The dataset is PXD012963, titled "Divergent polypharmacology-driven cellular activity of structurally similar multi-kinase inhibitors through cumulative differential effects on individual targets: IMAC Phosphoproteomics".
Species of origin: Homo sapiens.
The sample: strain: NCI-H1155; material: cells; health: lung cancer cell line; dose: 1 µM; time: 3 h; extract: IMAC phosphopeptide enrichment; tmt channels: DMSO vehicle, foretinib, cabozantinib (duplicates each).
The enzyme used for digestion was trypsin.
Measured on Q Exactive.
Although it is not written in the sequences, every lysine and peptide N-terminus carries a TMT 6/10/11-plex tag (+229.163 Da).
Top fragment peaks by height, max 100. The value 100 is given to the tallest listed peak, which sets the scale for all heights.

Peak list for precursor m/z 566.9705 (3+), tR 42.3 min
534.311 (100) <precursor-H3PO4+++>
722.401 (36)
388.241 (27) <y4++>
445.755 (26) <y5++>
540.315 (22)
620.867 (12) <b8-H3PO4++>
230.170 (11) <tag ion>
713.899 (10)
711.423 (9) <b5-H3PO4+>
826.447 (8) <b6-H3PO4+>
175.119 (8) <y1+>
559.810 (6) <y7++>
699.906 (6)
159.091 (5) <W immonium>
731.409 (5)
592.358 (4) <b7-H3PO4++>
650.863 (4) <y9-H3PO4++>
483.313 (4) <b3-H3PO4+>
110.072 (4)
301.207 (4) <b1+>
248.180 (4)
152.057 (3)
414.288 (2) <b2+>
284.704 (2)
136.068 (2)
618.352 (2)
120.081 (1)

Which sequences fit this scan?
ALS(+79.97)LDDKGWR
How sure: 0.99

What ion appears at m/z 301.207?
At m/z 301.207: b1+, corresponding to the first residue (A), charge 1+.

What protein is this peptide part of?
Phosphatidylinositol polyphosphate 5-phosphatase type IV (INPP5E, Q9NRR6), residues 83 to 92.

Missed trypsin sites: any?
n = 1; after K7.